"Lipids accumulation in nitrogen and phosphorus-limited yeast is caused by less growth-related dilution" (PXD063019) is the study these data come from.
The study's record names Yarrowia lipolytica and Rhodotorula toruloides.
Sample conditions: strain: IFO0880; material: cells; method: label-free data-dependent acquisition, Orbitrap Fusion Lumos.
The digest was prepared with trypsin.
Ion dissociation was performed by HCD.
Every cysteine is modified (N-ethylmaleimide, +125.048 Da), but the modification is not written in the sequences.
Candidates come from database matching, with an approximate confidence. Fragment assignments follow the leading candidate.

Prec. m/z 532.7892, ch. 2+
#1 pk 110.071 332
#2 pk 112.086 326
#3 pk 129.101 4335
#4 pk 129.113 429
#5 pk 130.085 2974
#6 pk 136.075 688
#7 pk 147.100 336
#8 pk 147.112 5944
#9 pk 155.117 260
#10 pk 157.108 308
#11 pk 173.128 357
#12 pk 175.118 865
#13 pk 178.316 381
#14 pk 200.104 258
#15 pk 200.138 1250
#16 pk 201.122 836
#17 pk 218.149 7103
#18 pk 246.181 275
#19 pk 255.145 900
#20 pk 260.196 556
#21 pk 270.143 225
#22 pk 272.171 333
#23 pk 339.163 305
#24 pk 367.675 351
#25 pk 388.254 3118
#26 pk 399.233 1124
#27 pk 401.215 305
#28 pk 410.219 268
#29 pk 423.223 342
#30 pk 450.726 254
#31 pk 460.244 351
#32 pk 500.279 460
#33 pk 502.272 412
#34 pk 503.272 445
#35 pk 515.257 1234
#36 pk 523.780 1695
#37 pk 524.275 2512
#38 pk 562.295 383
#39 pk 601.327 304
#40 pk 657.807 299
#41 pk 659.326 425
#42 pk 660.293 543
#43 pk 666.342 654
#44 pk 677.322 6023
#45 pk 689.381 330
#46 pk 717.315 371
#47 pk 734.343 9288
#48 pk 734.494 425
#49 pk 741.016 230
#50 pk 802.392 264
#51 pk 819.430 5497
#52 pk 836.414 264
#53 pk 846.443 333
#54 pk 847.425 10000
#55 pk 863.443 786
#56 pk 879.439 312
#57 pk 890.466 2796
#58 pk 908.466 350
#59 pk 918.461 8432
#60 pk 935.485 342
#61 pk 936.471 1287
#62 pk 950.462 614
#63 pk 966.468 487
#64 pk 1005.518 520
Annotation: [(147.11, "y1"), (218.15, "y2"), (388.25, "y4"), (666.34, "y6"), (908.47, "y8"), (399.23, "b3"), (562.30, "b4"), (677.32, "b5"), (339.16, "b5^2+"), (734.34, "b6"), (367.68, "b6^2+"), (847.43, "b7"), (918.46, "b8"), (129.10, "y1-18"), (130.09, "y1-17"), (200.14, "y2-18"), (201.12, "y2-17"), (660.29, "b5-17"), (717.32, "b6-17"), (450.73, "b8-18^2+"), (129.11, "a1"), (819.43, "a7"), (890.47, "a8"), (523.78, "p-18^2+"), (524.28, "p-17^2+"), (112.09, "imm R-17"), (136.08, "imm Y")]
Suggested sequence: RIEYDGIAK
Estimated confidence: very strong, 99%
Molecular formula: C47H77N13O15; Cleavages seen: 7 of 8; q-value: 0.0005; Precursor neutral mass: 1063.564 Da; Order not fixed by the main ion series: I2-E3